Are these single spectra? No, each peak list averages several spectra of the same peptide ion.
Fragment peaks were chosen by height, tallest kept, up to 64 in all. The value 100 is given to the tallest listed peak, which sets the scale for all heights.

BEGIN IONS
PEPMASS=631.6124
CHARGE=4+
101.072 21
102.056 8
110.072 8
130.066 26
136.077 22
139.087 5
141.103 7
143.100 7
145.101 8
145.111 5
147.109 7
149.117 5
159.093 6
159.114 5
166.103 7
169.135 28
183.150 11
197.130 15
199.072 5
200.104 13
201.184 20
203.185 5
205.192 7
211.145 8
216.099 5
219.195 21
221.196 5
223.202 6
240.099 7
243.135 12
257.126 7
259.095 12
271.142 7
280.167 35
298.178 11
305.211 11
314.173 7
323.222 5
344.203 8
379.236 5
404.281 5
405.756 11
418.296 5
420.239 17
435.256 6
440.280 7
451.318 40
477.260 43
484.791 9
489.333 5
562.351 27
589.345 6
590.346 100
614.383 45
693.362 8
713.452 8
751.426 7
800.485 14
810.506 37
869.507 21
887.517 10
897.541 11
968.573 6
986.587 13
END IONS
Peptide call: [iTRAQ8plex]-DGIPLSVIEAAQQSPVYK[iTRAQ8plex], probability 99%
Elemental formula: C100[13C]14H187N27[15N]2O34 | Theoretical neutral mass: 2522.4206 Da | Bond coverage: 11 of 17 | Source protein: Respiratory nitrate reductase 1 beta chain (narH, P11349) | Position in protein: 315-332 | Taxon: Escherichia coli | Residues whose order the peaks leave open: P4-L5, I8-Q13
Labelled peaks: 590.346: b3; 614.383: y2; 477.260: b2; 451.318: y1; 810.506: y4; 280.167: PLS-H2O internal; 169.135: PV-CO internal; 562.351: a3; 136.077: immonium Y; 869.507: b6-H2O; 101.072: immonium Q; 420.239: b1; 197.130: PV internal; 800.485: b5; 986.587: b7; 200.104: AQ internal; 243.135: IE internal; 183.150: IP-CO internal; 305.211: cleaved tag; 897.541: y5; 405.756: y4^2+; 298.178: PLS internal; 887.517: b6; 713.452: y3; 211.145: IP internal; 102.056: immonium E; 314.173: IEA internal; 271.142: AAQ internal; 257.126: QQ internal; 968.573: b7-H2O; 216.099: QS internal

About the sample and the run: organism=Escherichia coli. Precursor fragmentation: HCD.